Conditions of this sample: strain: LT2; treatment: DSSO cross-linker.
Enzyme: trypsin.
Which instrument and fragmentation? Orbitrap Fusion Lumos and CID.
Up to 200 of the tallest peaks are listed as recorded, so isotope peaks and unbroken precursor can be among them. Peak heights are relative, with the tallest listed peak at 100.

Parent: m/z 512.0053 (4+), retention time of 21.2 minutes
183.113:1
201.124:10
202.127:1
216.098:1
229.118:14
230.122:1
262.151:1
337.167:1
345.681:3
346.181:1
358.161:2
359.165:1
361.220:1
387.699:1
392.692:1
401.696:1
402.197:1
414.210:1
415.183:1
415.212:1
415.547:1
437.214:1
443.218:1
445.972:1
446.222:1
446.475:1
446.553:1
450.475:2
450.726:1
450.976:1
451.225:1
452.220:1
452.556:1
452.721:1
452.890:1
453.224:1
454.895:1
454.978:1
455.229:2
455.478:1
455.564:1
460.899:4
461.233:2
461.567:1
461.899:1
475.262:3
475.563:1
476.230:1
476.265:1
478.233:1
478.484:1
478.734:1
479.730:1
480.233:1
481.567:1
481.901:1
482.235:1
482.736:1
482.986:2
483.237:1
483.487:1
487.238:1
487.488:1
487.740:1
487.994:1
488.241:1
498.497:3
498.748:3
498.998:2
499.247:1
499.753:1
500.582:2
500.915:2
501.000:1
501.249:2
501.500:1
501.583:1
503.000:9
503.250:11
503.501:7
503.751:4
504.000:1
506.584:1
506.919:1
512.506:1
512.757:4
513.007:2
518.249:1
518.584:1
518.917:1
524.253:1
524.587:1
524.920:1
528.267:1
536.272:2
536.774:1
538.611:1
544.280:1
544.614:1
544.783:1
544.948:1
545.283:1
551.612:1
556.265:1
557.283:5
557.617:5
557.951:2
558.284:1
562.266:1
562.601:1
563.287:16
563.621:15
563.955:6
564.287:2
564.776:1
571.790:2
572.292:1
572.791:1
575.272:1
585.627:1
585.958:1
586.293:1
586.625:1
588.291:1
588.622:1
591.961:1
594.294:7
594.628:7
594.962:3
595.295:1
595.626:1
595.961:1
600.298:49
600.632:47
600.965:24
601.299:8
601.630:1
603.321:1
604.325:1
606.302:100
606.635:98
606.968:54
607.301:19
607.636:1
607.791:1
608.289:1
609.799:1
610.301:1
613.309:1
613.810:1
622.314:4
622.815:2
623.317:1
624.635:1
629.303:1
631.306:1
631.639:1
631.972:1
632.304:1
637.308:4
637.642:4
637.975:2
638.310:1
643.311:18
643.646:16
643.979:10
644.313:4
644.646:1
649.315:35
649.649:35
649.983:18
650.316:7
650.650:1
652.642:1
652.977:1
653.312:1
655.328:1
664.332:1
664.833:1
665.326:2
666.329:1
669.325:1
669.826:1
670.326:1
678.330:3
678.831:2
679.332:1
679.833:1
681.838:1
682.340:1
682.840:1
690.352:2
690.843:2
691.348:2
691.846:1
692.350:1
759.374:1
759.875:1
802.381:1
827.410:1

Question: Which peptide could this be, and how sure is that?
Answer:
1) VEEGLHHTAIMHSQNVSR [0.99]

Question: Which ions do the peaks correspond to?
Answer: a2 (201.124); a2 13C (202.127); internal SQ (216.098); b2 (229.118); b2 13C (230.122); y2 (262.151); y6-NH3^2 (337.167); y6^2 (345.681); y6^2 13C (346.181); b3 (358.161); b3 13C (359.165); y3 (361.220); b7-H2O^2 (392.692); b7^2 (401.696); b7^2 13C (402.197); y7^2 (414.210); b4 (415.183); internal EGLH (437.214); b8-H2O^2 (443.218); b8^2 (452.220); b8^2 13C (452.721); b8^2 13C2 (453.224); y16^4 (454.978); y12^3 (460.899); y12^3 13C (461.233); y12^3 13C2 (461.567); y12^3 13C3 (461.899); y4 (475.262); y4 13C (476.265); y8^2 (479.730); y8^2 13C (480.233); b13^3 (481.567); b13^3 13C (481.901); b13^3 13C2 (482.235); y17^4 (487.238); y17^4 13C (487.488); b9^2 (487.740); b9^2 13C (488.241); y13^3 (506.584); y13^3 13C (506.919); b14^3 (524.253); b14^3 13C (524.587); b14^3 13C2 (524.920); b5 (528.267); y9^2 (536.272); y9^2 13C (536.774); b10^2 (544.280); b10^2 13C (544.783); b10^2 13C2 (545.283); b15^3 (562.266); b15^3 13C (562.601); y15^3 (563.287); y15^3 13C (563.621); y15^3 13C2 (563.955); y15^3 13C3 (564.287); y10^2 (571.790); y10^2 13C (572.292); y10^2 13C2 (572.791); y5-NH3 (586.293); y5 (603.321); y5 13C (604.325); y16^3 (606.302); y16^3 13C (606.635); y16^3 13C2 (606.968); y16^3 13C3 (607.301); b11^2 (609.799); b11^2 13C (610.301); y11-H2O^2 (613.309); y11-H2O^2 13C (613.810); y11^2 (622.314); y11^2 13C (622.815); y11^2 13C2 (623.317); y17^3 (649.315); y17^3 13C (649.649); y17^3 13C2 (649.983); y17^3 13C3 (650.316); b6 (665.326); b6 13C (666.329); b12-H2O^2 (669.325); b12-H2O^2 13C (669.826); b12-H2O^2 13C2 (670.326); b12^2 (678.330); b12^2 13C (678.831); b12^2 13C2 (679.332); b12^2 13C3 (679.833); y12-H2O^2 (681.838); precursor^3 (682.340); y6 (690.352); y12^2 (690.843); y12^2 13C (691.348); y12^2 13C2 (691.846); y12^2 13C3 (692.350); y13^2 (759.374); y13^2 13C (759.875); b7 (802.381); y7 (827.410)